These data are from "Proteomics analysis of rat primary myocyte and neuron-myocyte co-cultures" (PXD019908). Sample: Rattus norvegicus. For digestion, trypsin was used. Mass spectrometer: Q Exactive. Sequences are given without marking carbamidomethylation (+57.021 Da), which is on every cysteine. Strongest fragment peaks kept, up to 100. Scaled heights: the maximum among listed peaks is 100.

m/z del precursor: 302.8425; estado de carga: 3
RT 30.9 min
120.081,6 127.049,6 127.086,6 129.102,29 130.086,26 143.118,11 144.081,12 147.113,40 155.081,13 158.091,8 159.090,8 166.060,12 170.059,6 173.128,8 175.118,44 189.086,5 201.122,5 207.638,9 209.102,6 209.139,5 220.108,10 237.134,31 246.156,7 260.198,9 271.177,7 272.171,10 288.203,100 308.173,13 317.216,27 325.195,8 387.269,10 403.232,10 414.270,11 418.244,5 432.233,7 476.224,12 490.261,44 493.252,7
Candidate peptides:
1. VHAQGPGLK (almost certain)
Calculated monoisotopic mass: 905.5083 Da; Intensity explained: 37%; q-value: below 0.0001; Organism: Rattus norvegicus; Measured neutral mass: 905.506 Da
Peak annotations: 147.113 is y1 | 260.198 is y2 | 317.216 is y3 | 414.270 is y4 | 207.638 is y4^2 | 237.134 is b2 | 308.173 is b3 | 493.252 is b5 | 129.102 is y1-H2O | 130.086 is y1-NH3 | 476.224 is b5-NH3 | 209.139 is a2